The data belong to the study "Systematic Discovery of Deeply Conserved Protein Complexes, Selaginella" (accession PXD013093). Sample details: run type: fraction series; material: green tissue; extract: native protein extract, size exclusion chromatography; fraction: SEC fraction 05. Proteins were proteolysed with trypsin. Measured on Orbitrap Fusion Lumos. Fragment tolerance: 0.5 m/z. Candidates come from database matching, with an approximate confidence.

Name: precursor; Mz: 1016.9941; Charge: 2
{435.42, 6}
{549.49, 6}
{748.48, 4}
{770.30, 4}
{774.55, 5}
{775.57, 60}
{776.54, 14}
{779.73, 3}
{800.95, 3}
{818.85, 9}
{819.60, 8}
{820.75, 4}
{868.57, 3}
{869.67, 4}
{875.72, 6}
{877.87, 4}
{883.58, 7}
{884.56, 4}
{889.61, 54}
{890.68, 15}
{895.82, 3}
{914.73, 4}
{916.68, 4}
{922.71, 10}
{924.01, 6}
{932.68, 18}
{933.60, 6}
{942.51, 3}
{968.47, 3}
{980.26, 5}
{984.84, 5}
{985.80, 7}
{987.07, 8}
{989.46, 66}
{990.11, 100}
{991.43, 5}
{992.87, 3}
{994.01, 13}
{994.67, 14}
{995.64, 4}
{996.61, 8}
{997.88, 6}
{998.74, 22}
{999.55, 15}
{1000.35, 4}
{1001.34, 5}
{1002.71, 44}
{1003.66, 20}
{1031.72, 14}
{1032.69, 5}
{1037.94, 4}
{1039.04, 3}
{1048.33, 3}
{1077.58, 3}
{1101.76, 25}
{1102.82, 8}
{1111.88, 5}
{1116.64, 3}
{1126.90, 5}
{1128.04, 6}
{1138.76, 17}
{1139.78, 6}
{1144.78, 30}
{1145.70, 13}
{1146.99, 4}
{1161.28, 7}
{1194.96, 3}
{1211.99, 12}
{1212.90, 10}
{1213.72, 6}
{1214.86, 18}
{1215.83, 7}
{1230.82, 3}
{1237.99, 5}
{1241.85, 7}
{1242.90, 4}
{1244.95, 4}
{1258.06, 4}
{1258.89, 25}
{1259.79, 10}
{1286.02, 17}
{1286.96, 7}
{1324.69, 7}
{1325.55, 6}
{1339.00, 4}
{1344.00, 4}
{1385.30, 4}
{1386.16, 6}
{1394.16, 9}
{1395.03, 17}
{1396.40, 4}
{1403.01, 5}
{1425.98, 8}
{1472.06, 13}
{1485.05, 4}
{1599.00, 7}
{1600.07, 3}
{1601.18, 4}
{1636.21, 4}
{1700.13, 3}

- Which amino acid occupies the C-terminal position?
  Arginine, written R.

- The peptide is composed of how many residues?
  Length: 17 residues.

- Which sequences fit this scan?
  M(+15.99)DADLWALVLNPENPYR, probability 99%

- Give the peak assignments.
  {"435.42": "y3", "549.49": "y4", "748.48": "b6", "775.57": "y6", "776.54": "y6 13C", "819.60": "b7", "820.75": "b7 13C", "889.61": "y7", "890.68": "y7 13C", "932.68": "b8", "933.60": "b8 13C", "1002.71": "y8", "1003.66": "y8 13C", "1031.72": "b9", "1032.69": "b9 13C", "1101.76": "y9", "1102.82": "y9 13C", "1144.78": "b10", "1145.70": "b10 13C", "1214.86": "y10", "1215.83": "y10 13C", "1230.82": "a11", "1241.85": "b11-NH3", "1242.90": "b11-NH3 13C", "1258.89": "b11", "1259.79": "b11 13C", "1286.02": "y11", "1286.96": "y11 13C", "1472.06": "y12", "1485.05": "b13", "1599.00": "b14", "1600.07": "b14 13C", "1700.13": "y14"}

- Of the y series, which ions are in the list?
  y3, y4, y6, y7, y8, y9, y10, y11, y12 and y14.

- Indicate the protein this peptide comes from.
  Clathrin heavy chain (SELMODRAFT_149750, D8RTG1), residues 965 to 981; it is shared, with other genes numbering 1.

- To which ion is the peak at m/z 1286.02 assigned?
  m/z 1286.02 is labelled y11, which refers to the last 11 residues (ALVLNPENPYR), charge 1+.

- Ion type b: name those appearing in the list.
  b6, b7, b8, b9, b10, b11, b13 and b14.